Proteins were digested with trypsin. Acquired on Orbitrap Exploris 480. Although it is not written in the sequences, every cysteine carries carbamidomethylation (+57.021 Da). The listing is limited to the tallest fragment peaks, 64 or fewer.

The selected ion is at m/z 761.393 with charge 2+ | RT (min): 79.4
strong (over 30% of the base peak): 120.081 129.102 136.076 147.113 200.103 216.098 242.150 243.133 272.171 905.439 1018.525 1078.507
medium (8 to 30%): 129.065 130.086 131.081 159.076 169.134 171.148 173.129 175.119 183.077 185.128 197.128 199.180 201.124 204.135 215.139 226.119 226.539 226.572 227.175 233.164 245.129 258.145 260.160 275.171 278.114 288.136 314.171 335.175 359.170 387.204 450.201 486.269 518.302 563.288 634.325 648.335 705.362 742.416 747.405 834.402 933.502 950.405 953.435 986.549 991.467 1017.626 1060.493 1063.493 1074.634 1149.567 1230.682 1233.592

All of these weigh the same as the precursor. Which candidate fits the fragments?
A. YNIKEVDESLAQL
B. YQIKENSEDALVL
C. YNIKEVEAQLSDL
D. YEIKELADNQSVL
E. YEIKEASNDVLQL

The answer is YNIKEVDESLAQL, option A. Ion matches (b and y): 6 for A, 1 for B, 3 for C, 0 for D and 1 for E.

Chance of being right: 99%
Labelled peaks:
y2-NH3: 243.13
imm. Y: 136.08
y2-H2O: 242.15
b9: 1078.51
b2: 278.11
b9-H2O: 1060.49
y2: 260.16
b6: 747.41
y3-NH3: 314.17
b5: 648.34
b8: 991.47